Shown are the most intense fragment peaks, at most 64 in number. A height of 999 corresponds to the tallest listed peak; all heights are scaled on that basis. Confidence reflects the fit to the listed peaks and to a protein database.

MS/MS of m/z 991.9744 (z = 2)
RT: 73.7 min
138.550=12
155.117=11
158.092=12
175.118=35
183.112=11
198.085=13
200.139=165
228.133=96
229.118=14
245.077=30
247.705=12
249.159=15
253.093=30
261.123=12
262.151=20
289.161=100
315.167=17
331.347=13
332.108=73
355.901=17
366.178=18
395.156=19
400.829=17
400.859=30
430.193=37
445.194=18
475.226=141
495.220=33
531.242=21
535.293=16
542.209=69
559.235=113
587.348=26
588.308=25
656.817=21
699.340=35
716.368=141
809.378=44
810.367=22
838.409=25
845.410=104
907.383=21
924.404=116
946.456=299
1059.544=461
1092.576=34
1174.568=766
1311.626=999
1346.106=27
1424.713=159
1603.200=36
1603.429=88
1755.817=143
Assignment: NLSDEIHDLTEQLGEGGR (0.99)
Modifications: none
Molecular formula: C81H131N25O33
Theoretical neutral mass: 1981.9341 Da
Precursor error: +0.1 ppm
Intensity explained: 90%
Bonds covered: 14 of 17
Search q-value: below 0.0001
Observed mass: 1981.934 Da
Residues whose order the peaks leave open: N1-L2, G14-E15
Peak identities: 158.09 [y1-NH3], 175.12 [y1], 200.14 [a2], 228.13 [b2], 229.12 [int DL], 245.08 [int DE], 253.09 [int HD], 289.16 [y3], 315.17 [b3], 332.11 [int SDE], 366.18 [int IHD], 430.19 [b4], 445.19 [int LSDE], 475.23 [y5], 495.22 [int DEIH], 531.24 [a5], 542.21 [b5-NH3], 559.24 [b5], 588.31 [y6], 699.34 [y7-NH3], 716.37 [y7], 809.38 [b7], 845.41 [y8], 907.38 [b8-NH3], 924.40 [b8], 946.46 [y9], 1059.54 [y10], 1174.57 [y11], 1311.63 [y12], 1424.71 [y13], 1755.82 [y16]

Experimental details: The sample was sourced from Schistosoma mansoni. Experimental condition: material: esophageal fragment of adult worm; time: adult, 45 days after mouse infection. Protein cleavage by trypsin. Measurements were performed with Q Exactive HF as the instrument.